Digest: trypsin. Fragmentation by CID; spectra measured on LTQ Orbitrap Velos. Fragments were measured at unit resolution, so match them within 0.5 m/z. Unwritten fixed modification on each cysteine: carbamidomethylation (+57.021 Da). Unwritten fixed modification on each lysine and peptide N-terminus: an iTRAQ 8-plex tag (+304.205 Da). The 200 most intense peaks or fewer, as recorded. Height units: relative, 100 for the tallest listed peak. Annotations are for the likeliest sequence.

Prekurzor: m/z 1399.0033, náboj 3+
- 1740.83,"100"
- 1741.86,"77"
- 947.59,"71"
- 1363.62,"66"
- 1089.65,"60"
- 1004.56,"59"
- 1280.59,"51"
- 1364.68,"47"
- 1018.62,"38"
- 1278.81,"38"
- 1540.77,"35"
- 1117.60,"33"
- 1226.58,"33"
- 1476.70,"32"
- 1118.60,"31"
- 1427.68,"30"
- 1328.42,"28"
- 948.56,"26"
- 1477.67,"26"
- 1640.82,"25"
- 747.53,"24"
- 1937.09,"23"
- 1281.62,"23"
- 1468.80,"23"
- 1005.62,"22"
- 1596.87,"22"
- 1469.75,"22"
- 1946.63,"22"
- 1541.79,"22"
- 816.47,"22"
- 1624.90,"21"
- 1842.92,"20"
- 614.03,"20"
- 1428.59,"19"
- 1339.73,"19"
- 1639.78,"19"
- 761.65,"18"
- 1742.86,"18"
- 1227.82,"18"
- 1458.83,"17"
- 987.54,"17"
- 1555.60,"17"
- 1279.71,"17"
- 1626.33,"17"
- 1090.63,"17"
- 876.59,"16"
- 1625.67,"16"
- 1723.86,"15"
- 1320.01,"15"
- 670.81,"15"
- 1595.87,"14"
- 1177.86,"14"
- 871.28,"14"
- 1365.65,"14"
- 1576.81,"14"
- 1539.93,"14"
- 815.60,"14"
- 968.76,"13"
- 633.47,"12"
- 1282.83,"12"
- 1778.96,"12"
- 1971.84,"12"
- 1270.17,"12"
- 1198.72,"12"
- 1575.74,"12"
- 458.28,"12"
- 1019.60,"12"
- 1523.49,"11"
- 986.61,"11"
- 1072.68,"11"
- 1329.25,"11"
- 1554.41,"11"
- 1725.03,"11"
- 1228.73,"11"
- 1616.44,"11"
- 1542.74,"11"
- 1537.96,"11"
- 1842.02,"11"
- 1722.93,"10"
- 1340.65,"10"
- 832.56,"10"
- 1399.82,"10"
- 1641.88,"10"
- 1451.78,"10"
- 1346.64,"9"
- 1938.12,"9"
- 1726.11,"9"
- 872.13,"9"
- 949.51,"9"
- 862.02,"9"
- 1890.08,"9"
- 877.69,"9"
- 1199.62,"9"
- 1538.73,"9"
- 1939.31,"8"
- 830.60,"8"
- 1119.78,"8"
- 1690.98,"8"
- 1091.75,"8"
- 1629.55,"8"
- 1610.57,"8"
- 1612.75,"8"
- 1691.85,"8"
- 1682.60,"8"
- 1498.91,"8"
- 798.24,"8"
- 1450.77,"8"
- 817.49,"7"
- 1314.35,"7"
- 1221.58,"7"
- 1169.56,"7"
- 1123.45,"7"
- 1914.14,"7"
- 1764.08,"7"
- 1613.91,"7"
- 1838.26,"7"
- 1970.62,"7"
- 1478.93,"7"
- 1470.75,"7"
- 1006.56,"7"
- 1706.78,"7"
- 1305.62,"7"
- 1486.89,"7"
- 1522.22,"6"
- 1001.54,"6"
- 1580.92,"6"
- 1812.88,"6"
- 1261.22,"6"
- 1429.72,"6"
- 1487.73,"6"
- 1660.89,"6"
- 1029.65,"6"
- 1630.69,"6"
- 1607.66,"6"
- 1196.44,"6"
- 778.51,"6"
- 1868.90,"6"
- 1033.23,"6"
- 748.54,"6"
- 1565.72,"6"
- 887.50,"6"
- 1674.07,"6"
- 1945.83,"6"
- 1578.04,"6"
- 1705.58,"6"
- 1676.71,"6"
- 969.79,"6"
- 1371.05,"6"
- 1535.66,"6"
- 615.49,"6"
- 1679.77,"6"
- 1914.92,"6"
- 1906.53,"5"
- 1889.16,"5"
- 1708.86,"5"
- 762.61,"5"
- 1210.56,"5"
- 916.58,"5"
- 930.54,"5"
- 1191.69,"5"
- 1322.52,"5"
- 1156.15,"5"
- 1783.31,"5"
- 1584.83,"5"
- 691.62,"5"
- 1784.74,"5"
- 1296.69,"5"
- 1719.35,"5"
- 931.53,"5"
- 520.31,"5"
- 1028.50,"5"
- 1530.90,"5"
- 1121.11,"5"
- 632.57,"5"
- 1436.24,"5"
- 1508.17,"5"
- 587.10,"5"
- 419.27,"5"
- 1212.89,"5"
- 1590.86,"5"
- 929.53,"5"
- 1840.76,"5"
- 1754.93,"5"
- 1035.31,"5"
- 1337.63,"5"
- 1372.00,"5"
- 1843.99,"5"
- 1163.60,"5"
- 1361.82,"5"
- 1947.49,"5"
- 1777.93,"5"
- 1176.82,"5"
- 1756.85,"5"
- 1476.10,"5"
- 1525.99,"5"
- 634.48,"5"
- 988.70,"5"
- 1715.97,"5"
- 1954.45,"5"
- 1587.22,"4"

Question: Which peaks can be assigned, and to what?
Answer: 458.28 y4+ | 747.53 y6+ | 876.59 y7+ | 1004.56 y8+ | 1117.60 y9+ | 1280.59 y10+ | 1427.68 y11+ | 1540.77 y12+ | 1639.78 y13+ | 1754.93 y14+ | 1842.02 y15+ | 1624.90 y28++ | 419.27 b1+ | 520.31 b2+ | 633.47 b3+ | 832.56 b5+ | 947.59 b6+ | 1018.62 b7+ | 1089.65 b8+ | 1226.58 b9+ | 614.03 b9++ | 1339.73 b10+ | 1468.80 b11+ | 1740.83 b14+ | 1937.09 b16+ | 1177.86 b19++ | 1278.81 b21++ | 1328.42 b22++ | 1539.93 b25++ | 1954.45 b32++ | 929.53 b6-H2O+ | 930.54 b6-NH3+ | 1001.54 b7-NH3+ | 1450.77 b11-H2O+ | 1451.78 b11-NH3+ | 1595.87 b13-NH3+ | 1722.93 b14-H2O+ | 1723.86 b14-NH3+ | 1198.72 a9+ | 634.48 b3+ isotope | 748.54 y6+ isotope | 877.69 y7+ isotope | 948.56 b6+ isotope | 1005.62 y8+ isotope | 1019.60 b7+ isotope | 1090.63 b8+ isotope | 1281.62 y10+ isotope | 1340.65 b10+ isotope | 1469.75 b11+ isotope | 1541.79 y12+ isotope | 1741.86 b14+ isotope | 1938.12 b16+ isotope

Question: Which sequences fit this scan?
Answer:
- NTLQADAAHLESGQPVQCESDVIM[+15.9949]YIQECEGLIR (99%)